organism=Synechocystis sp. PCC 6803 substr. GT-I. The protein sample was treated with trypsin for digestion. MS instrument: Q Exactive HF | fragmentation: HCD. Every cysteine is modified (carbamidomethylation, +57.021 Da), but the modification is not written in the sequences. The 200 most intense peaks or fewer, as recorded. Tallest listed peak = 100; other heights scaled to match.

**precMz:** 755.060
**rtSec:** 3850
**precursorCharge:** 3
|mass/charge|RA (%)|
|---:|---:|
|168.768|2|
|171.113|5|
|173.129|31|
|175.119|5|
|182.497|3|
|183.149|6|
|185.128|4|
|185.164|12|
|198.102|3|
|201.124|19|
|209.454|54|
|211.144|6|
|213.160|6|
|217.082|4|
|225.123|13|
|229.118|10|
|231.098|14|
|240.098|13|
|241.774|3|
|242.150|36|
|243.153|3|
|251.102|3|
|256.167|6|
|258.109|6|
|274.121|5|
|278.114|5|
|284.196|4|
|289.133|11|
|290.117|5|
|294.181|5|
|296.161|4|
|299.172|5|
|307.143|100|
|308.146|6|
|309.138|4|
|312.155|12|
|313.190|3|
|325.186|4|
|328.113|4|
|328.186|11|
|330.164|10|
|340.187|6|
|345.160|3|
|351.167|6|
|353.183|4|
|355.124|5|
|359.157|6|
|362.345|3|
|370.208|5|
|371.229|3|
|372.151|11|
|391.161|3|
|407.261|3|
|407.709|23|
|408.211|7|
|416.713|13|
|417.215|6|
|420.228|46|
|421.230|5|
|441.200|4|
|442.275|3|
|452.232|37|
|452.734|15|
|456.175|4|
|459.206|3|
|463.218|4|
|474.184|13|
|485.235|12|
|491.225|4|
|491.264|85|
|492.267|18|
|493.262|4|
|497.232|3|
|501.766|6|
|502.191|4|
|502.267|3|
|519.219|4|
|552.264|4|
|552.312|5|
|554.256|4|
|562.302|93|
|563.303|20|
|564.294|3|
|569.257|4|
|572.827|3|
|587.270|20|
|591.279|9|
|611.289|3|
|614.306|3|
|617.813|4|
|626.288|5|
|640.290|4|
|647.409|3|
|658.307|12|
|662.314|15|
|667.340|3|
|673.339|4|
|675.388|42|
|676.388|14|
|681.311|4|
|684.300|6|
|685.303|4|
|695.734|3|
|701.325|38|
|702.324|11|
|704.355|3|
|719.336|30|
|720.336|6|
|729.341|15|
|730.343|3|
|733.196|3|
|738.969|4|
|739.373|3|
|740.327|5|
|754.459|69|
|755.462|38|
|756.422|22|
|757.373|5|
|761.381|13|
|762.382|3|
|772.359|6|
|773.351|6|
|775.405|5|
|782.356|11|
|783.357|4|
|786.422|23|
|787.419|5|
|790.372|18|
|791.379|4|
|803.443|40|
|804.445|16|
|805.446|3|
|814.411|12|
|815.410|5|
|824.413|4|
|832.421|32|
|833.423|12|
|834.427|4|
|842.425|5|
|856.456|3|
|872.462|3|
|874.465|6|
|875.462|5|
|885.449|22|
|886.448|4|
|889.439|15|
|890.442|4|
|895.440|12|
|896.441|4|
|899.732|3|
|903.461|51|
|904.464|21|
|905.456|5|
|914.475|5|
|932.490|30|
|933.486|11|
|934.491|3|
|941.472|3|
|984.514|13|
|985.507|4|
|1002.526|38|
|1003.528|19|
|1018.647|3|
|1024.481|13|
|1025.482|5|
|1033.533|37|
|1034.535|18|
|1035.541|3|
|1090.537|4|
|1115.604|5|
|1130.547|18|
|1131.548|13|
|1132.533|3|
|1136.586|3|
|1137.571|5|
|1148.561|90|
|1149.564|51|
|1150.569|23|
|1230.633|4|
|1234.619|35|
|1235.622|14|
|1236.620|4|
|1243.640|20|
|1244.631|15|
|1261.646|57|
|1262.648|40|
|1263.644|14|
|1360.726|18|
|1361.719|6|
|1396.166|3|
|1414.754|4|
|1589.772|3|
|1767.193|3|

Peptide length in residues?
Peptide length = 21 residues.

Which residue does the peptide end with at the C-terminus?
Lysine, symbol K.

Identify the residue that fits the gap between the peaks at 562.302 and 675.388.
A difference of 113.086 is observed; it matches leucine or isoleucine (L/I), residue mass 113.084.

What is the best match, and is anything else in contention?
IQGADFSLAVLDTEQIAALCK, probability 0.99

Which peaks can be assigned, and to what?
307.143  y2+
562.302  y5+
1148.561  y10+
491.264  y4+
1261.646  y11+
1149.564  y10+ 13C
903.461  b9+
420.228  y3+
675.388  y6+
803.443  y7+
1262.648  y11+ 13C
701.325  b7-H2O+
1002.526  b10+
1033.533  y9+
242.150  b2+
832.421  b8+
173.129  int(SL-CO)
719.336  b7+
932.490  y8+
786.422  y7-NH3+
1150.569  y10+ 13C2
885.449  b9-H2O+
904.464  b9+ 13C
563.303  y5+ 13C
1243.640  y11-H2O+
201.124  int(SL)
1003.528  b10+ 13C
1360.726  y12+
1130.547  y10-H2O+
1034.535  y9+ 13C
492.267  y4+ 13C
804.445  y7+ 13C
676.388  y6+ 13C
231.098  int(TE)
1263.644  y11+ 13C2
240.098  int(EQ-H2O)
984.514  b10-H2O+
225.123  b2-NH3+
1131.548  y10-H2O+ 13C
474.184  int(DTEQ)
833.423  b8+ 13C
185.164  int(VL-CO)
312.155  int(LDT-H2O)
485.235  b5+
814.411  b8-H2O+
372.151  int(QGAD)
933.486  y8+ 13C
328.186  int(VLD)
702.324  b7-H2O+ 13C
289.133  y2-H2O+
229.118  int(LD)
330.164  int(LDT)
258.109  int(EQ)
1361.719  y12+ 13C
359.157  int(TEQ)
720.336  b7+ 13C
213.160  int(VL)
308.146  y2+ 13C
256.167  int(IAA)
421.230  y3+ 13C
875.462  a9+
914.475  y8-H2O+
815.410  b8-H2O+ 13C
274.121  int(LC)
370.208  b4+
787.419  y7-NH3+ 13C
171.113  int(AV)
299.172  b3+
1115.604  b11+
290.117  y2-NH3+
185.128  int(LA)
217.082  int(DT)
284.196  int(LAV)
886.448  b9-H2O+ 13C
463.218  int(DFSL)
353.183  b4-NH3+
1230.633  b12+
834.427  b8+ 13C2
459.206  int(LDTE)
1035.541  y9+ 13C2
313.190  int(QIA)
243.153  b2+ 13C
805.446  y7+ 13C2
934.491  y8+ 13C2
391.161  int(GADF)
371.229  int(SLAV)
345.160  int(ALC)

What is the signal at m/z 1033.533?
Ion: y9+. m/z: 1033.533. Corresponds to the last 9 residues (TEQIAALCK), charge 1+.